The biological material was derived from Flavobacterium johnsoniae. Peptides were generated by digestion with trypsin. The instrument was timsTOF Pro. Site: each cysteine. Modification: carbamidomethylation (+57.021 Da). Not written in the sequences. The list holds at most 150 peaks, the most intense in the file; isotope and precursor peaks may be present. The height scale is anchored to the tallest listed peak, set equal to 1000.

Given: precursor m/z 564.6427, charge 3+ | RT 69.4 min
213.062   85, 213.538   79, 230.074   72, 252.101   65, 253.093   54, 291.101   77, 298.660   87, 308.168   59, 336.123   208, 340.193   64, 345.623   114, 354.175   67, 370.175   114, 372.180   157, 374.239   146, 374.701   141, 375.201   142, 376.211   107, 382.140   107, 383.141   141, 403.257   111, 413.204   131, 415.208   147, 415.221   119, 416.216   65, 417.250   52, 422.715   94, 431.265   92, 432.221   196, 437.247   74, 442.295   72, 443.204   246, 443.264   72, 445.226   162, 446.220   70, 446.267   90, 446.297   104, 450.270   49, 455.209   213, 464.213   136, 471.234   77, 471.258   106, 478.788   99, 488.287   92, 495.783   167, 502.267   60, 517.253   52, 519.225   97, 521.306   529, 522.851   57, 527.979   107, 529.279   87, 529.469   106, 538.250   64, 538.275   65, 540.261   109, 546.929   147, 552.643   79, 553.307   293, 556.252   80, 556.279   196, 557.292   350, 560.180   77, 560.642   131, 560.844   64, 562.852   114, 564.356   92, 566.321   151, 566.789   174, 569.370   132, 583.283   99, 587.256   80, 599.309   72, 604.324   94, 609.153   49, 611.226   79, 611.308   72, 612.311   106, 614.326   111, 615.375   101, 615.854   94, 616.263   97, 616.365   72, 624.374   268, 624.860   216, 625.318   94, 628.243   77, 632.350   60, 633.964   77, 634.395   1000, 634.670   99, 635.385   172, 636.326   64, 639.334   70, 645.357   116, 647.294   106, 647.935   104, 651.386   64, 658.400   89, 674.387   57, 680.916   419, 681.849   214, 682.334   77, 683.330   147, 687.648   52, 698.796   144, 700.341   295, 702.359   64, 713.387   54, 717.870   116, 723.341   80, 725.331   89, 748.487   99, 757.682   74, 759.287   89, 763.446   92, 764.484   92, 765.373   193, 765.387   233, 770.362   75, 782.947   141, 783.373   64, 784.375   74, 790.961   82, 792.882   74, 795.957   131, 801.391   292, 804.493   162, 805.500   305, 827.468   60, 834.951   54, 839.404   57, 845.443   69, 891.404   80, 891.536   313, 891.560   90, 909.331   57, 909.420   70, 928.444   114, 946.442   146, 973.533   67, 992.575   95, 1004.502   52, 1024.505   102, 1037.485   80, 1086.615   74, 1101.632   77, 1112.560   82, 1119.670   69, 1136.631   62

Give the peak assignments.
* 521.306 = y4
* 634.395 = y5 +I
* 374.239 = y6²⁺ +I
* 804.493 = y7 +G
* 891.536 = y8 +S
* 446.267 = y8²⁺
* 992.575 = y9 +T
* 1136.631 = y11 +GS
* 443.204 = b4
* 556.279 = b5 +I
* 700.341 = b7 +GS
* 801.391 = b8 +T
* 488.287 = y9-NH3²⁺
* 616.365 = y12-H2O²⁺
* 538.275 = b5-H2O
* 682.334 = b7-H2O
* 783.373 = b8-H2O
* 464.213 = b10-H2O²⁺
* 415.208 = a4
* 375.201 = internal INF
* 471.234 = internal HYIG
* 416.216 = a4 13C

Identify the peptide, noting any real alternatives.
AAHYIGSTSGIINFIK - 99%

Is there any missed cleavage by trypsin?
Zero.